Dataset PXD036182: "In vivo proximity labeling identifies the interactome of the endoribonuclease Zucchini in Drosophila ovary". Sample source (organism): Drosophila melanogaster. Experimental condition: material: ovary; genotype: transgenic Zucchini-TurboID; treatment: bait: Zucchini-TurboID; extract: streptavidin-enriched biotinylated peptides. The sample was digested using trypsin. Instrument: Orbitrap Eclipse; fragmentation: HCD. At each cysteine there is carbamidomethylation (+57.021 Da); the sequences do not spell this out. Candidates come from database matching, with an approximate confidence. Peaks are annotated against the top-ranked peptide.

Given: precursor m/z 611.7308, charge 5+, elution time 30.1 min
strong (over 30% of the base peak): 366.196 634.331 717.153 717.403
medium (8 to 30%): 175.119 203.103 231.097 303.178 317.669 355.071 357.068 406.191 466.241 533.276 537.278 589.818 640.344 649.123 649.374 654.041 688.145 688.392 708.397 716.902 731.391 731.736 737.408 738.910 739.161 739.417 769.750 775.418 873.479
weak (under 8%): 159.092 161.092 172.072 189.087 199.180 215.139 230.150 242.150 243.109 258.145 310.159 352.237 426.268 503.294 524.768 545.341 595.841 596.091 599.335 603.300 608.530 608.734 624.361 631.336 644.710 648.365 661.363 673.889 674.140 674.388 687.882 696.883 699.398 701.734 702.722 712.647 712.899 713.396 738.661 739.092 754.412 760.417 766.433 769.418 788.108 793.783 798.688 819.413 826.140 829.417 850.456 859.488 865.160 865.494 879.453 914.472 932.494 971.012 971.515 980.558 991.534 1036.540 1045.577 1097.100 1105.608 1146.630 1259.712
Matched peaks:
175.12	y1 +R
303.18	y3 +GA
466.24	y4 +Y
537.28	y5 +A
634.33	y6 +P
317.67	y6^2+
731.39	y7 +P
366.20	y7^2+
172.07	b2 +NG
243.11	b3 +A
713.40	b8
850.46	b9 +H
533.28	b11^2+ +SQ
589.82	b12^2+ +L
640.34	b13^2+ +T
696.88	b14^2+ +L
980.56	b19^2+
654.04	b19^3+
708.40	b20^3+ +Y
1105.61	b21^2+ +S
737.41	b21^3+
775.42	b22^3+ +N
524.77	b11-17^2+
631.34	b13-18^2+
687.88	b14-18^2+
1097.10	b21-17^2+
215.14	internal LT
230.15	internal TK
242.15	internal QL
Sequences that fit:
- NGATKAAVHSQLTLLIRGQYSNPPAYGAR: almost certain, 99%
Calculated mass: 3053.6159 Da | Precursor mass error: +0.6 ppm | Intensity explained: 43% | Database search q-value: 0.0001 | Organism: Drosophila melanogaster | Order not shown by the fragments: N1-G2, T4-V8, S10-Q11, L15-Q19, G27-A28